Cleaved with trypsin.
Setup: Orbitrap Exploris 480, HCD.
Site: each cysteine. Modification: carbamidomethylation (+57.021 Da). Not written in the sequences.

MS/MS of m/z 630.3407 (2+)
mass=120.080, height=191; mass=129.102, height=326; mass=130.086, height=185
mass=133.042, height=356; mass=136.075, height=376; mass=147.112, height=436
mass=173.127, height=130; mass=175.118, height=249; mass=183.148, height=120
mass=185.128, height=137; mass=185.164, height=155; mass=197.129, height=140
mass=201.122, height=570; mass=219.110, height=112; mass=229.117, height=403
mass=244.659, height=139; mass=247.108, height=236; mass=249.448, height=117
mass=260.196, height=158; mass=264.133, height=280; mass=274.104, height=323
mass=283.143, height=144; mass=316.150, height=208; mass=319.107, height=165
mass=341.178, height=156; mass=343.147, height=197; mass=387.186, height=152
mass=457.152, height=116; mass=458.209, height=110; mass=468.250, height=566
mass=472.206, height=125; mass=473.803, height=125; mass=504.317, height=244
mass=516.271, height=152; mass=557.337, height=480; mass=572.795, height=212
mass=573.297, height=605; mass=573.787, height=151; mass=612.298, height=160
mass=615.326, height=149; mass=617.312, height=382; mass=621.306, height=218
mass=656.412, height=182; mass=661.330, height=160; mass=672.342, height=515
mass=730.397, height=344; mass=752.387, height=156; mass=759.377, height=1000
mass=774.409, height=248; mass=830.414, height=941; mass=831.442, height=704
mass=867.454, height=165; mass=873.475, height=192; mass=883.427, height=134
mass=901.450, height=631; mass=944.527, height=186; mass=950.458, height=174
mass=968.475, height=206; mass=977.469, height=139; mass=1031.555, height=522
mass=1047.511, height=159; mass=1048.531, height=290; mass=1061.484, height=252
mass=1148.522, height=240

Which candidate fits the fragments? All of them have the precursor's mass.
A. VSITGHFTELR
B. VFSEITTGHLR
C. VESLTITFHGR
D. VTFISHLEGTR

Which one? C, VESLTITFHGR.

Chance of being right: 99%
Assignments: imm(F) at 120.080, y(1) at 175.118, a(2) at 201.122, b(2) at 229.117, b(3) at 316.150, y(4) at 516.271, y(5) at 617.312, y(6) at 730.397, y(7) at 831.442, b(8)-H2O at 873.475, y(8) at 944.527, y(9) at 1031.555